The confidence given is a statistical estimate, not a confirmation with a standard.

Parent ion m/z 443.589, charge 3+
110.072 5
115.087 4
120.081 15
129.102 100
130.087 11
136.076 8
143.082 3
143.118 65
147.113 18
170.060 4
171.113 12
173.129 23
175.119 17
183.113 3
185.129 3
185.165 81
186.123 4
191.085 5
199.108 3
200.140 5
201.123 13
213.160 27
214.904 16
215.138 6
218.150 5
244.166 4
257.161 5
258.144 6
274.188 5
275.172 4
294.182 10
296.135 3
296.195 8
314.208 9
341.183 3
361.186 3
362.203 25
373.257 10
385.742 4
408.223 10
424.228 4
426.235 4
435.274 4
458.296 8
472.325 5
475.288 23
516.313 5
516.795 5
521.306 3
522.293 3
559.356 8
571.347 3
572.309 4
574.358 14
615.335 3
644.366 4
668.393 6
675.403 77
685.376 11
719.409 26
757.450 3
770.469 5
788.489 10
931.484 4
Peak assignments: y1 175.12; y2 274.19; y3 373.26; y4 472.33; y5 559.36; y8 931.48; y2-NH3 257.16; a2 129.10
Peptide: VGIKDQESVVVR (98%)
Modifications: none
Monoisotopic mass: 1327.7460 Da
Share of listed intensity explained: 19%
Cleavages seen: 6 of 11
Protein match: assimilatory sulfite reductase (ferredoxin) (LOC100821707, A0A2K2D9J6)
Residues: 605-616
Taxon: Brachypodium distachyon
Order not fixed by the main ion series: V1-K4, D5-E7

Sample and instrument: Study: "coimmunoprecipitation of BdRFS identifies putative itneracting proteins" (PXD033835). Species sampled: Brachypodium distachyon. Experimental condition: material: leaf; health: healthy; extract: co-immunoprecipitation eluate, in-gel trypsin digest. Digest: trypsin. The peptides were measured on Q Exactive HF. Multiply charged fragments may be listed at their singly charged m/z, since the data were charge-deconvoluted.